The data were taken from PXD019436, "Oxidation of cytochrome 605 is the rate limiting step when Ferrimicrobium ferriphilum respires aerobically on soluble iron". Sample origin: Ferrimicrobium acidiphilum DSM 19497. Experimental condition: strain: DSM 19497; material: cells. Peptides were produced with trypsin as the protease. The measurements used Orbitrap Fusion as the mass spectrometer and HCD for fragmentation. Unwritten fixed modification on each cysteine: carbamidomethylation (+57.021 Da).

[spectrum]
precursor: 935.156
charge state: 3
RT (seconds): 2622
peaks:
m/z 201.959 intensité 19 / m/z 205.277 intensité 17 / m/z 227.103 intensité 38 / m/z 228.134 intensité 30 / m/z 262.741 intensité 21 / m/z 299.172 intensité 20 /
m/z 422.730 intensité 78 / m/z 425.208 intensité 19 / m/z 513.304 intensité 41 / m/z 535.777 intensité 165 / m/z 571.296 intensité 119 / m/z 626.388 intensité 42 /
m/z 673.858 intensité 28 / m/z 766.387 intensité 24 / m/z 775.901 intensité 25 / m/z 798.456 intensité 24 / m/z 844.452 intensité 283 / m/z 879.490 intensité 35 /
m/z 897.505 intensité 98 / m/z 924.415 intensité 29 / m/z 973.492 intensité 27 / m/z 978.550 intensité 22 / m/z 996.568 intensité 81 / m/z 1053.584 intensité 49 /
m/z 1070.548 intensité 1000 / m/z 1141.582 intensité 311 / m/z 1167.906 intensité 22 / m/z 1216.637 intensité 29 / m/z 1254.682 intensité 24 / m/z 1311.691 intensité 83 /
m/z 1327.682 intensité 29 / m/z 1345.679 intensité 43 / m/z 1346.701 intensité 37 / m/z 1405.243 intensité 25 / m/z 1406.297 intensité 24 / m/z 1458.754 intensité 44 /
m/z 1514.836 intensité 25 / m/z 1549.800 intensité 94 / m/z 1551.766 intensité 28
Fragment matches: 1070.548 -> y9, 1141.582 -> y10, 844.452 -> y7, 535.777 -> y9++, 571.296 -> y10++, 897.505 -> b9, 1549.800 -> b15, 1311.691 -> y12, 996.568 -> b10, 422.730 -> y7++, 1053.584 -> b11, 1458.754 -> y13, 1345.679 -> b13, 626.388 -> b6, 513.304 -> b5, 227.103 -> int(PE), 879.490 -> b9-H2O, 228.134 -> b2, 1327.682 -> b13-H2O, 973.492 -> y8, 1254.682 -> y11, 978.550 -> b10-H2O, 299.172 -> b3
Sequence: VQATLIDGVVGYEFGIAPEPTTEQLR, probability 0.99
Mods: none
Observed mass: 2802.446 Da